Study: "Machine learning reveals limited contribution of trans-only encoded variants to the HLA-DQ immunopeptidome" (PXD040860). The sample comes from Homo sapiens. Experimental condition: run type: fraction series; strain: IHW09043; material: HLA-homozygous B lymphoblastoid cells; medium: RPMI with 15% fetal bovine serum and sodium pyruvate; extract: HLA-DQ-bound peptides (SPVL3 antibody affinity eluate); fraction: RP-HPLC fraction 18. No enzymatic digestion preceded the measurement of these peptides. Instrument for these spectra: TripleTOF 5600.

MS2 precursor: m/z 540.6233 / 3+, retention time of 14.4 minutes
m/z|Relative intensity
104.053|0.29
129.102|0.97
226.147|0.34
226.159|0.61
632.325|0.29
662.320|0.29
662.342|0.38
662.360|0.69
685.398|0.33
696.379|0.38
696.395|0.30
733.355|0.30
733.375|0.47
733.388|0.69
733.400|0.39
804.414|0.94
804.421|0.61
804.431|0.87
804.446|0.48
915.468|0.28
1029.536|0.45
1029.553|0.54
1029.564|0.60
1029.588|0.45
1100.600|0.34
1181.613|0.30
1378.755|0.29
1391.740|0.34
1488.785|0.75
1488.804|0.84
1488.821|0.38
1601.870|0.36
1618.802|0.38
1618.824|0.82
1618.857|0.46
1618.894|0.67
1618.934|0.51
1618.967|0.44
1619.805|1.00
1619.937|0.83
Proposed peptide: MPKYAPKAASARTDL (firm)
Modifications: none | Theoretical neutral mass: 1618.8501 Da | Bonds covered: 8 of 14 | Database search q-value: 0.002 | Species: Homo sapiens | Precursor neutral mass: 1618.848 Da
What each peak is: 104.053 is imm(M), 662.342 is y6, 685.398 is internal-PKYAPK, 696.379 is y13++, 733.388 is y7, 804.421 is y8, 1029.564 is y10, 1100.600 is y11, 1391.740 is y13, 1488.785 is b14, 1488.821 is y14